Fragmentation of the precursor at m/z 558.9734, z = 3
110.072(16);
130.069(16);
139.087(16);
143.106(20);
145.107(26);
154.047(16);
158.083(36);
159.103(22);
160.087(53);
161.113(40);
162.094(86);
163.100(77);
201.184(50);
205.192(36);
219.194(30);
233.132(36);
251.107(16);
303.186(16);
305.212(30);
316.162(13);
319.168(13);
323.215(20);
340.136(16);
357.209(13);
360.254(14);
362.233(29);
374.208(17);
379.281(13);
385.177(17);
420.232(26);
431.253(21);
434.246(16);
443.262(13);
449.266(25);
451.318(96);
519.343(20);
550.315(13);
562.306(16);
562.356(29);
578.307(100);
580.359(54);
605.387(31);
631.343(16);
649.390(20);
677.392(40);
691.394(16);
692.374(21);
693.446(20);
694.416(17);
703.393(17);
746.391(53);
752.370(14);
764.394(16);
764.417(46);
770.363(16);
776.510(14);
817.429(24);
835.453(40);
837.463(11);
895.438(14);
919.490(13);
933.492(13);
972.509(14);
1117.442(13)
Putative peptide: [iTRAQ8plex]-GSEVSAM[Oxidation]LEK[iTRAQ8plex] (firm)
Mods: an iTRAQ 8-plex tag on the N-terminus, oxidation on M7 and an iTRAQ 8-plex tag on K10
Molecular formula: C57[13C]14H123N17[15N]2O24S
Calculated monoisotopic mass: 1673.9119 Da
Error: -8.1 ppm
Bond coverage: 8 of 9
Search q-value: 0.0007
Measured neutral mass: 1673.898 Da
Explained peaks: 305.212: intact tag | 362.233: b1 | 431.253: b2-H2O | 449.266: b2 | 451.318: y1 | 550.315: a3 | 562.356: y2-H2O | 578.307: b3 | 580.359: y2 | 693.446: y3 | 746.391: b5-H2O | 764.417: b5 | 817.429: b6-H2O | 835.453: b6

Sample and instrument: organism=Felis catus. Conditions of this sample: time: 7 days post-infection. Digested with trypsin. Run on TripleTOF 5600.